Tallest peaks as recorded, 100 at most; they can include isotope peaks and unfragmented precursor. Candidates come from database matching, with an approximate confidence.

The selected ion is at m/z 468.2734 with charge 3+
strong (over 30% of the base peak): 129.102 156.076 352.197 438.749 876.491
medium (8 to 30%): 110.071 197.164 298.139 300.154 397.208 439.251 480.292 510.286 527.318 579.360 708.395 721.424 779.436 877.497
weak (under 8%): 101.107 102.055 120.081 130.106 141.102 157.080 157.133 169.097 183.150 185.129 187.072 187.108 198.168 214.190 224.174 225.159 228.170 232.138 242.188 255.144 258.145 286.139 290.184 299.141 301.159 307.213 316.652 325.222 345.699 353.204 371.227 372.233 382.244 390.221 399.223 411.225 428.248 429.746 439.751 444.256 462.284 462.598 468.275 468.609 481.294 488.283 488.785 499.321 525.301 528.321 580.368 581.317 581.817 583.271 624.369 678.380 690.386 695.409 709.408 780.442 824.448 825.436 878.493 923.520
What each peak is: y1+ at 156.08, y8++ at 438.75, y3+ at 352.20, y8+ at 876.49, b5+ at 527.32, y8++ isotope at 439.25, internal IAD at 300.15, y8+ isotope at 877.50, y4+ at 480.29, y7+ at 779.44, imm H at 110.07, internal PAE at 298.14, y6+ at 708.40, y5+ at 579.36, internal VPAE at 397.21, b5-NH3+ at 510.29, internal PAEVK at 525.30, internal PA at 169.10, y3+ isotope at 353.20, b5+ isotope at 528.32, y6-H2O++ at 345.70, b4+ at 428.25, imm E at 102.06, internal ADV at 286.14, y11++ at 581.32, y9++ at 488.28, a5+ at 499.32, y7+ isotope at 780.44, y11++ isotope at 581.82, b8+ at 824.45, y8++ 2nd isotope at 439.75, a1+ at 101.11, internal PA-CO at 141.10, b7+ at 695.41, y8+ 2nd isotope at 878.49, prec-NH3+++ at 462.60, y5+ isotope at 580.37, y6-H2O+ at 690.39, internal AD at 187.07, internal VK at 228.17, y4+ isotope at 481.29, internal VKP at 325.22, internal IA at 185.13, y5++ at 290.18, b4-NH3+ at 411.23, b2-NH3+ at 225.16, b2-H2O+ at 224.17, internal IA-CO at 157.13, a2+ at 214.19, internal IADV at 399.22, y4-H2O+ at 462.28, b2+ at 242.19, y7++ at 390.22, y8-H2O++ at 429.75, prec+++ at 468.28, b6+ at 624.37, y1+ isotope at 157.08, y2+ at 255.14, b9+ at 923.52, internal PAE isotope at 299.14, y4-NH3++ at 232.14, internal IAD isotope at 301.16, b7-NH3+ at 678.38, y9++ isotope at 488.79, prec+++ isotope at 468.61
ID: KIADVPAEVKPVH
ID confidence: 99%
PTMs: none
Chemical formula: C64H107N17O18
Theoretical neutral mass: 1401.7980 Da
Precursor error: +0.3 ppm
Bond coverage: 10 of 12
Source protein: Calcium-transporting ATPase (100113791, A0A7M7QQJ2)
Residues: 990-1002
Taxon: Nasonia vitripennis

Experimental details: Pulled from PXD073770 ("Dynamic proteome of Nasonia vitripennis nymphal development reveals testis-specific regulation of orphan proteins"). The material is from Nasonia vitripennis. The sample was digested using trypsin. Spectrometer: Q Exactive HF.